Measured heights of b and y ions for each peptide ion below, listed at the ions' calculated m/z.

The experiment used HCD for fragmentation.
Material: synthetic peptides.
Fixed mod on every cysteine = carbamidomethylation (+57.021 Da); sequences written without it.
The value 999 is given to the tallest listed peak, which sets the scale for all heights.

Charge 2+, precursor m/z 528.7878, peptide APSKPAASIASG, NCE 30
163.071	999	y2
169.097	150	b2
234.108	360	y3
256.129	40	b3
312.179	20	b7^2
347.193	80	y4
355.695	160	b8^2
384.224	130	b4
412.237	390	b9^2
447.756	240	b10^2
481.277	30	b5
491.272	170	b11^2
493.269	200	y11^2
552.314	80	b6
623.351	180	b7
673.352	50	y8
710.383	789	b8
801.446	50	y9
823.467	789	b9
888.479	120	y10
894.504	699	b10

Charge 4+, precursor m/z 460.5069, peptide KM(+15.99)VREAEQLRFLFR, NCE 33
175.119	263	y1
322.187	105	y2
426.266	79	y6^2
430.718	26	b7^2
435.271	79	y3
488.941	79	y11^3
490.295	210	y7^2
521.963	789	y12^3
554.817	131	y8^2
570.975	999	y13^3
582.340	131	y4
590.335	131	y9^2
654.857	79	y10^2

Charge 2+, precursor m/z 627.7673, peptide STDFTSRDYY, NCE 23
182.081	500	y1
189.087	430	b2
304.114	390	b3
345.145	140	y2
451.182	140	b4
455.699	50	b8^2
460.171	30	y3
476.214	30	y7^2
533.727	60	y8^2
537.230	110	b9^2
552.230	90	b5
584.251	30	y9^2
616.273	100	y4
639.262	20	b6
703.305	470	y5
795.363	100	b7
804.352	819	y6
910.390	290	b8
951.421	500	y7
1066.448	999	y8
1073.453	490	b9

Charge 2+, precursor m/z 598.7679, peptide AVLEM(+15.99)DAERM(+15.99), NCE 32
166.053	110	y1
171.113	949	b2
284.197	260	b3
322.154	210	y2
392.652	160	y6^2
413.239	70	b4
451.197	230	y3
457.173	90	y7^2
513.715	270	y8^2
522.234	430	y4
563.249	50	y9^2
637.261	749	y5
784.296	999	y6
913.339	909	y7
1026.423	559	y8
1031.483	60	b9

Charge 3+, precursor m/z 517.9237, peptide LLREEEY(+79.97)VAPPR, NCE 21
175.119	20	y1
185.116	200	y3^2
220.634	70	y4^2
227.175	20	b2
270.169	80	y5^2
272.172	50	y2
369.224	999	y3
383.277	20	b3
385.706	70	b6^2
440.262	669	y4
456.205	40	y7^2
507.221	839	b7^2
539.330	220	y5
556.755	460	b8^2
592.273	280	b9^2
641.362	60	b5
663.298	240	y10^2
719.840	100	y11^2
770.404	120	b6
782.360	70	y6
1013.434	490	b7
1112.502	130	b8
1183.539	100	b9